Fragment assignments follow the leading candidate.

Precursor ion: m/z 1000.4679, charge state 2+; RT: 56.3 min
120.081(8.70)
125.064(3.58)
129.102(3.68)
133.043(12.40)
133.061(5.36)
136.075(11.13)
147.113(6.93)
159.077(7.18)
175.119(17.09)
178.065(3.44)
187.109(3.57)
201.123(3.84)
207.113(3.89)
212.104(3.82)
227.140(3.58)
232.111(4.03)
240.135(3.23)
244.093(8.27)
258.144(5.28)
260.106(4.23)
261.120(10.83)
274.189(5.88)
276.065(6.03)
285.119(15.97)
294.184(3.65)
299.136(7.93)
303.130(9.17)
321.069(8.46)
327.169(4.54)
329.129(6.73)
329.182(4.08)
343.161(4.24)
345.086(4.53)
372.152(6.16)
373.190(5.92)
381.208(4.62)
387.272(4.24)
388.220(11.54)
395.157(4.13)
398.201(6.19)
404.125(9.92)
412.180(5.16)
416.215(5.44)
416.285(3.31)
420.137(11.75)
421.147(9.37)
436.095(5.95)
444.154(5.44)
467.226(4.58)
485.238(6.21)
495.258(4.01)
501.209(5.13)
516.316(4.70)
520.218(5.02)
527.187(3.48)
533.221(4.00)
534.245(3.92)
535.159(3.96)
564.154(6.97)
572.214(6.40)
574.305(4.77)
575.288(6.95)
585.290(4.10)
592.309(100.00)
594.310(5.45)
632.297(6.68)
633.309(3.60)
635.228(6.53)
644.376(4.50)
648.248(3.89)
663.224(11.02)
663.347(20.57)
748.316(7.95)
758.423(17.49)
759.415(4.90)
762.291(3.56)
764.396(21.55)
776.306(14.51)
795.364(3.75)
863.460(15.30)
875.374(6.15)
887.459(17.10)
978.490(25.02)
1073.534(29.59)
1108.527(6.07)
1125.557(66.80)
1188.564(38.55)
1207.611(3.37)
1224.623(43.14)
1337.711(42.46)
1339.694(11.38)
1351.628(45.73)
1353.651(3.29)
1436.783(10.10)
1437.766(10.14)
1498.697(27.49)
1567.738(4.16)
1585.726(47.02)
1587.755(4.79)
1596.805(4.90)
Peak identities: 147.11 [y1 +K], 294.18 [y2 +F], 495.26 [y4 +NS], 592.31 [y5 +P], 663.35 [y6 +A], 764.40 [y7 +T], 863.46 [y8 +V], 978.49 [y9 +D], 1125.56 [y10 +F], 1224.62 [y11 +V], 1337.71 [y12 +L], 1436.78 [y13 +V], 1596.81 [y14 +C[Carbamidomethyl]], 244.09 [b3 +GAD], 404.13 [b4 +C[Carbamidomethyl]], 564.15 [b5 +C[Carbamidomethyl]], 663.22 [b6 +V], 776.31 [b7 +L], 875.37 [b8 +V], 129.10 [y1-H2O], 574.31 [y5-H2O], 575.29 [y5-NH3], 1108.53 [y10-NH3], 1207.61 [y11-NH3], 635.23 [a6], 748.32 [a7], 201.12 [internal VT], 212.10 [internal PN], 232.11 [internal C[Carbamidomethyl]V-CO], 260.11 [internal C[Carbamidomethyl]V], 276.07 [internal DC[Carbamidomethyl]], 299.14 [internal PNS], 321.07 [internal C[Carbamidomethyl]C[Carbamidomethyl]], 373.19 [internal C[Carbamidomethyl]VL], 420.14 [internal C[Carbamidomethyl]C[Carbamidomethyl]V], 436.10 [internal DC[Carbamidomethyl]C[Carbamidomethyl]], 533.22 [internal C[Carbamidomethyl]C[Carbamidomethyl]VL], 120.08 [imm(F)], 133.04 [imm(C(cam))]
Suggested sequence: GADC[Carbamidomethyl]C[Carbamidomethyl]VLVFDVTAPNSFK
Confidence: very strong, 99%
Could also be: -
Molecular formula: C87H134N22O28S2; Matched intensity: 50%; Backbone bonds with an ion: 14 of 17; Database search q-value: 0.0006; Neutral mass: 1998.921 Da; Residues whose order the peaks leave open: G1-D3, N15-S16

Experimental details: Experimental condition: organism: Turritopsis sp; material: early stolon; treatment: mechanical injury. Protease used: trypsin. Fragmentation by HCD; spectra measured on LTQ Orbitrap.